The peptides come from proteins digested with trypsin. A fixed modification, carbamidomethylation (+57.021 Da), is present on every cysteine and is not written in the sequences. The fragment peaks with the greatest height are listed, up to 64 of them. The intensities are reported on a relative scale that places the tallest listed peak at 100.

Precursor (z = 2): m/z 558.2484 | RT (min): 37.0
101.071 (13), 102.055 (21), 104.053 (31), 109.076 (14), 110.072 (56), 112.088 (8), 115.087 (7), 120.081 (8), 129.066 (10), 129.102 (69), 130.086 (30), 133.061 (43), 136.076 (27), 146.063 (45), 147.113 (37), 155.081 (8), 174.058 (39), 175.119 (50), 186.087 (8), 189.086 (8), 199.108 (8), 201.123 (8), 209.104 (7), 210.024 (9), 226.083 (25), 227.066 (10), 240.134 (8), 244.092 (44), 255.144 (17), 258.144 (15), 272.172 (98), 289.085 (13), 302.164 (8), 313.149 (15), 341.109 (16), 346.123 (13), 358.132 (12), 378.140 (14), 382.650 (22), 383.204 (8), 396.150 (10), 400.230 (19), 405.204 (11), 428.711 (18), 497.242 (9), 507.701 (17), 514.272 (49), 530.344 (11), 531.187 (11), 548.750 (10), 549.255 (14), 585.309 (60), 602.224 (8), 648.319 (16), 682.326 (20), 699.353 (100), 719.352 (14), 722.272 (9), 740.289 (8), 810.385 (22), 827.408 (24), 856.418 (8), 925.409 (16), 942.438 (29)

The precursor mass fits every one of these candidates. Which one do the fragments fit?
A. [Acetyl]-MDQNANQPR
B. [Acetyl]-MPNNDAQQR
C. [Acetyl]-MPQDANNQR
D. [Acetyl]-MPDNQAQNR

Choice A, [Acetyl]-MDQNANQPR. Ion types: b and y; matched: 12 for A, 3 for B, 3 for C and 3 for D.

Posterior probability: 0.99
Fragment ions: {"y1+": 175.119, "y2+": 272.172, "y3+": 400.230, "y4+": 514.272, "y5+": 585.309, "y6+": 699.353, "y7+": 827.408, "y8+": 942.438, "b1+": 174.058, "b2+": 289.085, "b4+": 531.187, "b5+": 602.224, "y2-NH3+": 255.144, "y3-NH3+": 383.204, "y4-NH3+": 497.242, "y6-NH3+": 682.326, "y7-NH3+": 810.385, "y8-NH3+": 925.409, "a1+": 146.063, "internal NA": 186.087, "internal DQ": 244.092, "imm Q": 101.071, "imm M": 104.053, "imm R-NH3": 112.088}